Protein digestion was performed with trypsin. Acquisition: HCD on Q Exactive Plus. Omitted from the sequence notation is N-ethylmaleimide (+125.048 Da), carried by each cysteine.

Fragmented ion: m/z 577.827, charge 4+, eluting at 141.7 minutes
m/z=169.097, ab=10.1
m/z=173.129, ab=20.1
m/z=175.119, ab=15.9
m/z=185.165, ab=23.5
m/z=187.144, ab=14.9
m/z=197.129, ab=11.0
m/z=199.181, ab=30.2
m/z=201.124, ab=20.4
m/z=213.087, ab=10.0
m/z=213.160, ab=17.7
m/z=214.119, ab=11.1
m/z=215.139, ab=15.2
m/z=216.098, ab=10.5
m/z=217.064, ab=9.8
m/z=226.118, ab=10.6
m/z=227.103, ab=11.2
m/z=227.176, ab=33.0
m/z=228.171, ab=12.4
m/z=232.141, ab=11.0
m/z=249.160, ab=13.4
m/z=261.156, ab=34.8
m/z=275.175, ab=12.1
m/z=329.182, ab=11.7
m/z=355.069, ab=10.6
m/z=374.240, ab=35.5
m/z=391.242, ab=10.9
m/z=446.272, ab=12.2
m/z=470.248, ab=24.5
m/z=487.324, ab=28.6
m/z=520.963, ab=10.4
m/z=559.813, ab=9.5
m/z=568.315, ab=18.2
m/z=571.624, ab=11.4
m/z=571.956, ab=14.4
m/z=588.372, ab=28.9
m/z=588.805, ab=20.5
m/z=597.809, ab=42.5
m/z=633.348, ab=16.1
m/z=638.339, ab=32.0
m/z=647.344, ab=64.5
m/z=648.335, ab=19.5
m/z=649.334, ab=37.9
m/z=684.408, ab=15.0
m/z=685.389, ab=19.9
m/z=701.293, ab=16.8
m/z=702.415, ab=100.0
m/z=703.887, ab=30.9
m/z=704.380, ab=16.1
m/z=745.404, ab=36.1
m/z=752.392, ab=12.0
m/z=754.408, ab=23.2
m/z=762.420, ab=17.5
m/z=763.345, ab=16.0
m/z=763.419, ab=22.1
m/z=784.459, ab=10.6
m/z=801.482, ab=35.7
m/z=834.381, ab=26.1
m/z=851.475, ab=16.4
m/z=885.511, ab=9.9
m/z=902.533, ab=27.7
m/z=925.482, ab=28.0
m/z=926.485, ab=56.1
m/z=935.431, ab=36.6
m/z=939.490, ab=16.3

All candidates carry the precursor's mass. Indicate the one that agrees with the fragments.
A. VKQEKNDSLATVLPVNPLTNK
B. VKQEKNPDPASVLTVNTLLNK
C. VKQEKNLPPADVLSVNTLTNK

B, that is, VKQEKNPDPASVLTVNTLLNK.

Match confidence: secure
Fragment ions: 169.097: PA internal, 173.129: TV-CO internal, 185.165: VL-CO internal, 187.144: LT-CO internal, 197.129: LT-H2O internal, 199.181: LL-CO internal, 201.124: TV internal, 213.087: PD internal, 213.160: VL internal, 214.119: VN internal, 215.139: LT internal, 216.098: NT internal, 227.176: LL internal, 228.171: b2, 261.156: y2, 329.182: NTL internal, 374.240: y3, 470.248: b8++, 487.324: y4, 588.372: y5, 588.805: b11-H2O++, 597.809: b11++, 638.339: b12-H2O++, 647.344: b12++, 684.408: y6-H2O, 685.389: y6-NH3, 702.415: y6, 703.887: b13++, 745.404: b14-H2O++, 754.408: b14++, 784.459: y7-NH3, 801.482: y7, 885.511: y8-NH3, 902.533: y8, 939.490: b8